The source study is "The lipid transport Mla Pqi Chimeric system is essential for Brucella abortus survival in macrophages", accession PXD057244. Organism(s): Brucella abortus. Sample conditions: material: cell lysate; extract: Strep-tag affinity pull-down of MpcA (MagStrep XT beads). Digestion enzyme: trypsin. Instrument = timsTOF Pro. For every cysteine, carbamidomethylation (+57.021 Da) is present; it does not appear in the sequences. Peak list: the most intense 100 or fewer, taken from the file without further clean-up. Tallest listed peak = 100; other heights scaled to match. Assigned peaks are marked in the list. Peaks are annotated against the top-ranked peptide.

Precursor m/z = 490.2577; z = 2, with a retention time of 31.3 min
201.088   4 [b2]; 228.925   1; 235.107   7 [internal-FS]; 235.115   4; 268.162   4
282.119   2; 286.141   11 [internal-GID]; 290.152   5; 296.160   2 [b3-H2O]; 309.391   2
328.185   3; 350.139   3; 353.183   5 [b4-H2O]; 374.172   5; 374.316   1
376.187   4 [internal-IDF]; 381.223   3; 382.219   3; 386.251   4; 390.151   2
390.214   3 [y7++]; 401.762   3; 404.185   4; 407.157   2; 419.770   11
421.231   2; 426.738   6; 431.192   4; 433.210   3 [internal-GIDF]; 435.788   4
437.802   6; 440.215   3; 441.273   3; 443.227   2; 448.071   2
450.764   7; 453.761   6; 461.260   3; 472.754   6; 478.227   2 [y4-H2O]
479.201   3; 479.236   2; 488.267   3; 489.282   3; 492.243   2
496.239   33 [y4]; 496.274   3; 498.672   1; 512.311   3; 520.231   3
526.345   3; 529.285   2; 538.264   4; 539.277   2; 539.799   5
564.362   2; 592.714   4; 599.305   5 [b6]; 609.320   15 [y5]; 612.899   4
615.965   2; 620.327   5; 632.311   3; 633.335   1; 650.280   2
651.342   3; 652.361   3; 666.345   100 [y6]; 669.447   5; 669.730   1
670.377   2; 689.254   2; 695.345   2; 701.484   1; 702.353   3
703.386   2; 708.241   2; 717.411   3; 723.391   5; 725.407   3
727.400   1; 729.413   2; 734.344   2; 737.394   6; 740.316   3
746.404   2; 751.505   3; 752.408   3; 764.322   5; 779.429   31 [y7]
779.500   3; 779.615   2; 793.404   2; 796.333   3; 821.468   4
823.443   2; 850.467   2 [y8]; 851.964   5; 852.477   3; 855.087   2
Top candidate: EAIGIDFSK
Probability: 0.99
PTMs: none; Error: -1.4 ppm; Protein: Glutamine--fructose-6-phosphate aminotransferase [isomerizing] (glmS, Q577Y1); Protein positions: 281-289; Species: Brucella abortus; Precursor neutral mass: 978.501 Da